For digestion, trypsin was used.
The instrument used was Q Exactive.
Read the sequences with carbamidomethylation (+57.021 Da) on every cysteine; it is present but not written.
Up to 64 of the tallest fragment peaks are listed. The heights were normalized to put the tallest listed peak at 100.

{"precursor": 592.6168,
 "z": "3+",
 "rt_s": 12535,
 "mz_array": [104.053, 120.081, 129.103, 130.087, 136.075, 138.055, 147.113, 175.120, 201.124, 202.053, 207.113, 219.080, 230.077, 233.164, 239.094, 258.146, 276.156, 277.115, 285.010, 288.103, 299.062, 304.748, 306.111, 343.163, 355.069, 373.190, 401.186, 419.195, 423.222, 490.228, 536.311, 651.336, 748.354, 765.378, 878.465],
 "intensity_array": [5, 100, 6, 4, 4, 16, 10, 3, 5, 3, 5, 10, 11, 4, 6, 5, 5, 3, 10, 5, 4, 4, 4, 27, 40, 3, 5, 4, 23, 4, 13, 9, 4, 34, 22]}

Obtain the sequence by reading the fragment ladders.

Converting the precursor at m/z 592.6168 (3+) to neutral mass gives 1774.829 Da.

The y ladder begins at 19.018 (water plus a proton) and is read from the C-terminus:
y1 147.113: +128.095 = K
y2 276.156: +129.043 = E
y3 423.222: +147.066 = F
y4 536.311: +113.089 = L/I
y5 651.336: +115.025 = D
y6 765.378: +114.042 = N
y7 878.465: +113.087 = L/I
From the final y ion to the full peptide (MH+): 897.37 = residues not identified by this step

b ladder from the N-terminus, baseline proton = 1.007:
b2 219.080: +218.073 = a gap that may be A + M(+15.99), or M + S (this step gives no order)
b3 306.111: +87.031 = S
b4 419.195: +113.084 = L/I

Joining the ladders at b 419.195 and y 878.465: 479.18 = residues not identified by this step

So far the sequence reads <218.073>SL<479.18>LNDLFEK, with masses in place of the unread parts. L = Leu or Ile.

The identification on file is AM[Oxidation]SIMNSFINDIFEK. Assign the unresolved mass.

The gap of 218.073 is AM[Oxidation], calculated 218.073.
The gap of 479.18 is MNSF, calculated 479.184.
Calculated mass 1774.827 Da; observed 1774.829 Da.

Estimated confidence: 0.99
Assignments: 120.081 = imm(F) | 765.378 = y6 | 343.163 = IND internal | 423.222 = y3 | 878.465 = y7 | 536.311 = y4 | 230.077 = ND internal | 147.113 = y1 | 219.080 = b2 | 651.336 = y5 | 129.103 = y1-18 | 201.124 = SI internal | 288.103 = b3-18 | 258.146 = y2-18 | 401.186 = b4-18 | 104.053 = imm(M) | 276.156 = y2 | 490.228 = FIND internal | 130.087 = y1-17 | 748.354 = y6-17 | 419.195 = b4 | 306.111 = b3